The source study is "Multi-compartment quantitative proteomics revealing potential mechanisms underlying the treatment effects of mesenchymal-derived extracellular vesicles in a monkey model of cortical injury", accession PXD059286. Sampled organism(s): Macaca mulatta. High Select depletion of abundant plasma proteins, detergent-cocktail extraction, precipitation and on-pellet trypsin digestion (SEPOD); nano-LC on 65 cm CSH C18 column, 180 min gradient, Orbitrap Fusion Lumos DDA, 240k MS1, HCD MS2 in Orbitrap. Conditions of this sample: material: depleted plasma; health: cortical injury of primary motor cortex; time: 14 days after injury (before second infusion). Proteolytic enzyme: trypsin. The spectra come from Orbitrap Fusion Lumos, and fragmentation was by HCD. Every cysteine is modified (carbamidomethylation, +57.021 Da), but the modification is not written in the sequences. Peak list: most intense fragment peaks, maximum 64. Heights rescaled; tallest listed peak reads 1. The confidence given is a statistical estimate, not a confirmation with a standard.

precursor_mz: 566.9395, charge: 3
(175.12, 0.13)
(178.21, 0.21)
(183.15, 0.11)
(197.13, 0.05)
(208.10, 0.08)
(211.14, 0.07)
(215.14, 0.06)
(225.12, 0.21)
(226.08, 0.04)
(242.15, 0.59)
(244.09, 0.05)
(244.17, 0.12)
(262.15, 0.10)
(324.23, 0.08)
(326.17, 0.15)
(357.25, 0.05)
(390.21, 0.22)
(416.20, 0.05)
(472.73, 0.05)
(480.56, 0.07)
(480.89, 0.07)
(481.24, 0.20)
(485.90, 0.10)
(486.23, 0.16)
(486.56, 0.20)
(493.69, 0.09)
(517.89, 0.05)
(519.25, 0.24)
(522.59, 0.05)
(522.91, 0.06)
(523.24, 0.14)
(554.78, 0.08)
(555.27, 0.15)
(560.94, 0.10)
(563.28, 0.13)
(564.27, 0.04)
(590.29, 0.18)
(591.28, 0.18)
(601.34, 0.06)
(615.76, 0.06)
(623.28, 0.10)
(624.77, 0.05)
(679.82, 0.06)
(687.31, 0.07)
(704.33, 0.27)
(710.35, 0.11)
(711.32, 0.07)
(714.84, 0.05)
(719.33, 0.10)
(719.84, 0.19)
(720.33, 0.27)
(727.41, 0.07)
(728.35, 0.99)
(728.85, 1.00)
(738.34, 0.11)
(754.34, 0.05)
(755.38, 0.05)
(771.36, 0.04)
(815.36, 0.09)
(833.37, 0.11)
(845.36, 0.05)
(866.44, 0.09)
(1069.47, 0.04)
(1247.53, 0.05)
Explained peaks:
- y1+, 175.12
- internal PL-CO, 183.15
- internal PL, 211.14
- b2-NH3+, 225.12
- internal EN-H2O, 226.08
- b2+, 242.15
- internal EN, 244.09
- y2+, 262.15
- y3+, 390.21
- y8-NH3++, 472.73
- y8++, 481.24
- y12+++, 486.56
- y4+, 519.25
- y9++, 554.78
- b9++, 555.27
- precursor-H2O+++, 560.94
- y5+, 590.29
- y10-NH3++, 615.76
- y6-NH3+, 687.31
- y6+, 704.33
- a6+, 710.35
- b12++, 719.33
- b6-H2O+, 720.33
- b6+, 738.34
- b13-NH3++, 754.34
- y7-H2O+, 815.36
- y7+, 833.37
- b7+, 866.44
- y10+, 1247.53
Assignment: LQPLDFKENAEQSR and an aluminium ion in place of three protons (+23.958 Da), position not fixed by the fragments (0.90)